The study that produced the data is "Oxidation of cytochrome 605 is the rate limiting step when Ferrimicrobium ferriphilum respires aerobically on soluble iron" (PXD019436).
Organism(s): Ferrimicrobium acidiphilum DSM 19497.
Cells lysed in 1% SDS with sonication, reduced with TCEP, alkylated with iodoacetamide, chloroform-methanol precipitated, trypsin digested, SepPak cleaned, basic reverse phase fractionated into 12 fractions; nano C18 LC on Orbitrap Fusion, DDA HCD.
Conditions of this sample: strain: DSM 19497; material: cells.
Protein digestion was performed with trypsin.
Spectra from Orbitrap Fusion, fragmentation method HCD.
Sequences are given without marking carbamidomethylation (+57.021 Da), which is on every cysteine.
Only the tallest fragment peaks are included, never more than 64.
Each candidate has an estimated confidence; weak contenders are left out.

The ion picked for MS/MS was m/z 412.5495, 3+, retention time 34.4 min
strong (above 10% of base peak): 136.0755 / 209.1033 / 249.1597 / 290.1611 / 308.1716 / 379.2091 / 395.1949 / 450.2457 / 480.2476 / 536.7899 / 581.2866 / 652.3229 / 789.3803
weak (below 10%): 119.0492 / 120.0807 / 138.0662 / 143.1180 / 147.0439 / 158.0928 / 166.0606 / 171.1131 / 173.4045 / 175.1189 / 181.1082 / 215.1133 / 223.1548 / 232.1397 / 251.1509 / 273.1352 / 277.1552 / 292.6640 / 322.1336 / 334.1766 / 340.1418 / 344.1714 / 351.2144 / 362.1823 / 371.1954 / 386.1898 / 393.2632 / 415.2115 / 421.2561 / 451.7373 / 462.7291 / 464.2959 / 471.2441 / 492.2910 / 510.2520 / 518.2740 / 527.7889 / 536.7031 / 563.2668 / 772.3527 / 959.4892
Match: YLGIHAMAFGR 0.99
Elemental formula: C57H86N16O13S
Error: -1.2 ppm
Matched intensity: 89%
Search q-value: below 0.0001
Source protein: Putative oxidoreductasec (FEAC_04140, A0A0D8FWK3)
Protein positions: 77-87
Organism: Ferrimicrobium acidiphilum
Order not fixed by the main ion series: none
Assignments: 136.0755: immonium Y; 395.1949: y7^2; 652.3229: y6; 581.2866: y5; 249.1597: a2; 480.2476: y9^2; 536.7899: y10^2; 789.3803: y7; 450.2457: y4; 308.1716: int(GIH); 379.2091: y3; 209.1033: int(HA); 143.1180: int(LG-CO); 451.7373: y8^2; 277.1552: b2; 421.2561: int(LGIH); 175.1189: y1; 181.1082: int(HA-CO); 232.1397: y2; 292.6640: b5^2; 120.0807: immonium F; 215.1133: y2-NH3; 340.1418: int(HAM); 251.1509: int(IH); 362.1823: y3-NH3; 158.0928: y1-NH3; 959.4892: y9; 171.1131: int(LG); 334.1766: b3; 223.1548: int(IH-CO); 772.3527: y7-NH3